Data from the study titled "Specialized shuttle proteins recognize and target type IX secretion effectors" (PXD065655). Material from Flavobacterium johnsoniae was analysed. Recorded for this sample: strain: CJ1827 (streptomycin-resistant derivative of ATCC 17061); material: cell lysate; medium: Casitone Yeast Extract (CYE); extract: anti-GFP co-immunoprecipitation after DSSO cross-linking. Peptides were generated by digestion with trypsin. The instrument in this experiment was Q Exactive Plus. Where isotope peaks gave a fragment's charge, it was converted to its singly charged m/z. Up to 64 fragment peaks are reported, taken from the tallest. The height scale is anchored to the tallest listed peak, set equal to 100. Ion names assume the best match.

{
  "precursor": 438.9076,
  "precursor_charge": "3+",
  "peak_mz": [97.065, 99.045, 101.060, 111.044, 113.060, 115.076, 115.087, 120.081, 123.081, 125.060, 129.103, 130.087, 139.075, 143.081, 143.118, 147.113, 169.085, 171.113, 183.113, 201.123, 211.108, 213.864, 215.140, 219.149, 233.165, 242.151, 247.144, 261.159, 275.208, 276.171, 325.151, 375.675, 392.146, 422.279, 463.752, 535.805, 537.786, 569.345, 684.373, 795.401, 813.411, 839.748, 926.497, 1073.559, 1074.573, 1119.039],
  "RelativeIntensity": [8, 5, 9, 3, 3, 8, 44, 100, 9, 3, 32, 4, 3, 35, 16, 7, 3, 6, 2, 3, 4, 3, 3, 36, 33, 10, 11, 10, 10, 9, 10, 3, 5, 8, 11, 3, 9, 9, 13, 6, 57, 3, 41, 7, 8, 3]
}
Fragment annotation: 115.09 = a2, 120.08 = immonium F, 129.10 = y1-H2O, 130.09 = y1-NH3, 143.08 = b2, 143.12 = AV-CO internal, 147.11 = y1, 171.11 = AV internal, 219.15 = VF-CO internal, 233.17 = FL-CO internal, 242.15 = b3, 247.14 = VF internal, 261.16 = FL internal, 275.21 = y2, 276.17 = FK internal, 392.15 = EDF internal, 422.28 = y3, 463.75 = y7 2+, 569.35 = y4, 684.37 = y5, 795.40 = y6-H2O, 813.41 = y6, 926.50 = y7, 1073.56 = y8
First choice: AAVFLEDFFKK (prob. 99%)
Modified residues: none | Molecular formula: C65H95N13O16 | Precursor mass error: -0.8 ppm | Share of listed intensity explained: 83% | Bond coverage: 9 of 10